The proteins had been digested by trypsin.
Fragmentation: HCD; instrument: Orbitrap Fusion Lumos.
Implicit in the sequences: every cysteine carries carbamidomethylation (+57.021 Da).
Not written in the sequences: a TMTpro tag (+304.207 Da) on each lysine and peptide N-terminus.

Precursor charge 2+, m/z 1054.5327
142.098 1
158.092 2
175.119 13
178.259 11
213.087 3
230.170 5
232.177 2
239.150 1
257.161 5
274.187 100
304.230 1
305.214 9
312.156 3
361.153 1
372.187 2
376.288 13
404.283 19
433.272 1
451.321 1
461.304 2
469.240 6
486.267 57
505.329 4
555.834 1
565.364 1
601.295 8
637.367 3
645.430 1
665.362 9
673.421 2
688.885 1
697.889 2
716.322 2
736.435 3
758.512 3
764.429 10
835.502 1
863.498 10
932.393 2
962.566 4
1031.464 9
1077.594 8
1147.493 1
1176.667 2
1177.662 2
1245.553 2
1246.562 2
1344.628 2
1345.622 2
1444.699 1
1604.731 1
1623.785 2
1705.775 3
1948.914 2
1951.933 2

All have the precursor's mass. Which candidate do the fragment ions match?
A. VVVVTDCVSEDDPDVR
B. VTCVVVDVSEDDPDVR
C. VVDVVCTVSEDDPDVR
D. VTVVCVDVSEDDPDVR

The answer is B, VTCVVVDVSEDDPDVR. Ion matches (b and y): 10 for A, 17 for B, 10 for C and 14 for D.

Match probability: 99%
Peak annotations: 274.187 is y2, 486.267 is y4, 404.283 is b1, 175.119 is y1, 376.288 is a1, 764.429 is b4, 863.498 is b5, 305.214 is intact tag, 1031.464 is y9, 665.362 is b3, 1077.594 is b7, 601.295 is y5, 469.240 is y4-NH3, 257.161 is y2-NH3, 505.329 is b2, 962.566 is b6, 736.435 is a4, 213.087 is int DP, 312.156 is int PDV, 637.367 is a3, 1246.562 is y11 isotope, 1345.622 is y12 isotope, 1177.662 is b8 isotope, 372.187 is y3-NH3, 158.092 is y1-NH3, 932.393 is y8, 1176.667 is b8, 1344.628 is y12, 1245.553 is y11, 716.322 is y6, 361.153 is int TCV, 835.502 is a5